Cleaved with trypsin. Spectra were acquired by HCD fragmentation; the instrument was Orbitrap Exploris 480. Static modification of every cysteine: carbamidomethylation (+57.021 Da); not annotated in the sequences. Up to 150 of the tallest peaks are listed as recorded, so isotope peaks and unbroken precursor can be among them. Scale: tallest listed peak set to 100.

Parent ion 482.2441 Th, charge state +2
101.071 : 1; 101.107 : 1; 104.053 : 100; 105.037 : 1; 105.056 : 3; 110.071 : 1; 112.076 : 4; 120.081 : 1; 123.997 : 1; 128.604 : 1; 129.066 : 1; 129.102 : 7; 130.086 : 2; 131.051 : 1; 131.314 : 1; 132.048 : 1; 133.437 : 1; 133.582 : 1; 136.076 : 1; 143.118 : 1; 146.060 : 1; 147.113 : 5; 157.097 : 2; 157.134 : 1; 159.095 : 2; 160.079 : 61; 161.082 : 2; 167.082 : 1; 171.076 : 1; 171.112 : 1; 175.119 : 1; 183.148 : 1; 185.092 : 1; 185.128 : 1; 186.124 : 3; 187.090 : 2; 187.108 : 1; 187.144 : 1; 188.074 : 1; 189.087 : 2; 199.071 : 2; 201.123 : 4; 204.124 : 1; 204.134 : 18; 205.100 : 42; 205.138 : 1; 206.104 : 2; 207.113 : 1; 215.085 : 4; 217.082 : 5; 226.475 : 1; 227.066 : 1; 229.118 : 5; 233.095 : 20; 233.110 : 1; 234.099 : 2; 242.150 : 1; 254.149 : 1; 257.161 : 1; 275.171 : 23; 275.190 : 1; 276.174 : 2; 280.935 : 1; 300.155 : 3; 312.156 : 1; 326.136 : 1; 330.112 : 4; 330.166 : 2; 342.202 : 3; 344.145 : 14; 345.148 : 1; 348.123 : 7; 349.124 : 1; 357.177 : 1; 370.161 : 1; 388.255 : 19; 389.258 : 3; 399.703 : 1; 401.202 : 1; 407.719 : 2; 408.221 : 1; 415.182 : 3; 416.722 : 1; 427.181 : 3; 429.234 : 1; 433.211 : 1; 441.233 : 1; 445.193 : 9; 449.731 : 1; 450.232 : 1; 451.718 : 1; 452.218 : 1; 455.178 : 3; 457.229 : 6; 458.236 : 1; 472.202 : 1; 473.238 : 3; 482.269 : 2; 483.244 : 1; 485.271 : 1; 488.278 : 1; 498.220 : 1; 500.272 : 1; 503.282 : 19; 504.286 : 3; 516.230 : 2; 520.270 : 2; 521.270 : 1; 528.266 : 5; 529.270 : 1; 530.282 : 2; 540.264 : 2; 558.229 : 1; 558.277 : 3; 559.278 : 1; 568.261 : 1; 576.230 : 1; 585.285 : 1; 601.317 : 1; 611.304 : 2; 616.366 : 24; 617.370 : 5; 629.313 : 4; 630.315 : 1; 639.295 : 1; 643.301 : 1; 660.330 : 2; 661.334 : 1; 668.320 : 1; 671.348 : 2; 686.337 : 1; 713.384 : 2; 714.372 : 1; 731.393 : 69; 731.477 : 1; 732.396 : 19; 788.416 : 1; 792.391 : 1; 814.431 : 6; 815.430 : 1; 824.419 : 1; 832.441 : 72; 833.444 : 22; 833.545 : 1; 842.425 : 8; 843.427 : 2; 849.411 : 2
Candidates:
#1 MTDLDLAGK [99%]
Formula: C40H70N10O15S
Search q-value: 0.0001
Measured neutral mass: 962.474 Da
Matched peaks:
* 147.11 = y1
* 204.13 = y2
* 275.17 = y3
* 388.26 = y4
* 503.28 = y5
* 616.37 = y6
* 731.39 = y7
* 832.44 = y8
* 416.72 = y8++
* 233.10 = b2
* 348.12 = b3
* 576.23 = b5
* 129.10 = y1-H2O
* 130.09 = y1-NH3
* 186.12 = y2-H2O
* 187.11 = y2-NH3
* 257.16 = y3-H2O
* 485.27 = y5-H2O
* 713.38 = y7-H2O
* 714.37 = y7-NH3
* 814.43 = y8-H2O
* 407.72 = y8-H2O++
* 215.09 = b2-H2O
* 330.11 = b3-H2O
* 205.10 = a2
* 473.24 = precursor-H2O++
* 101.07 = internal AG-CO
* 129.07 = internal AG
* 157.13 = internal LA-CO
* 185.13 = internal LA
* 189.09 = internal TD-CO
* 199.07 = internal TD-H2O
* 201.12 = internal DL-CO
* 217.08 = internal TD
* 229.12 = internal DL
* 242.15 = internal LAG
* 300.16 = internal DLA
* 312.16 = internal TDL-H2O
* 330.17 = internal TDL
* 342.20 = internal LDL
* 344.15 = internal DLD
* 357.18 = internal DLAG
* 445.19 = internal TDLD
* 457.23 = internal DLDL
* 101.11 = imm. K
* 104.05 = imm. M
* 105.06 = imm. M M+1
* 205.14 = y2 M+1
* 206.10 = a2 M+1
* 234.10 = b2 M+1
* 276.17 = y3 M+1
* 345.15 = internal DLD M+1
* 349.12 = b3 M+1
* 389.26 = y4 M+1
* 408.22 = y8-H2O++ M+1
* 458.24 = internal DLDL M+1
* 504.29 = y5 M+1
* 617.37 = y6 M+1
* 732.40 = y7 M+1
* 815.43 = y8-H2O M+1
* 833.44 = y8 M+1